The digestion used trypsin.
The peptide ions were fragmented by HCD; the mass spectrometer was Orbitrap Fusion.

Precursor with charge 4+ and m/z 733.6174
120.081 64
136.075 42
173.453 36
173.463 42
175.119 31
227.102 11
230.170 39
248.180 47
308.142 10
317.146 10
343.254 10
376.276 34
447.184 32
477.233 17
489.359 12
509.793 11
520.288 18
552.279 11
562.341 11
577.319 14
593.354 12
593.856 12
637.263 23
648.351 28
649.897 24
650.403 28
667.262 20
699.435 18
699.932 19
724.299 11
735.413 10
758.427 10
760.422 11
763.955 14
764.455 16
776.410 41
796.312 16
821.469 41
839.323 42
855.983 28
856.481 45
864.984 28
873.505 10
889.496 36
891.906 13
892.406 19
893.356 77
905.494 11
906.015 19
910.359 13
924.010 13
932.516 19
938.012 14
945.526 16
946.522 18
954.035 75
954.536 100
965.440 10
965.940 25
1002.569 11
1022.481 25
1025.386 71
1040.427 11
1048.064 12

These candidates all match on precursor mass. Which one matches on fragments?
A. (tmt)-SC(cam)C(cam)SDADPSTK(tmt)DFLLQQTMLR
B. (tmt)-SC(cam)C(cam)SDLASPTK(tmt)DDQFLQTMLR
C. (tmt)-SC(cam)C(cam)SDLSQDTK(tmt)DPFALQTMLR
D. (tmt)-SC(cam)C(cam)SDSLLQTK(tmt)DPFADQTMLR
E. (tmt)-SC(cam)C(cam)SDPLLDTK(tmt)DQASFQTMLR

Best fit: A
b and y ions matched: 15 for A, 7 for B, 7 for C, 7 for D and 7 for E.

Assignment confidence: 0.99
Ion assignments: 175.12 [y1+]; 520.29 [y4+]; 648.35 [y5+]; 776.41 [y6+]; 889.50 [y7+]; 1002.57 [y8+]; 954.04 [y14++]; 477.23 [b2+]; 637.26 [b3+]; 724.30 [b4+]; 839.32 [b5+]; 910.36 [b6+]; 1025.39 [b7+]; 891.91 [b12++]; 965.44 [b13++]; 945.53 [y14-NH3++]; 758.43 [internal-PSTK(tmt)D]; 905.49 [internal-PSTK(tmt)DF]; 120.08 [imm F]; 230.17 [whole tag]; 892.41 [b12++ M+1]; 954.54 [y14++ M+1]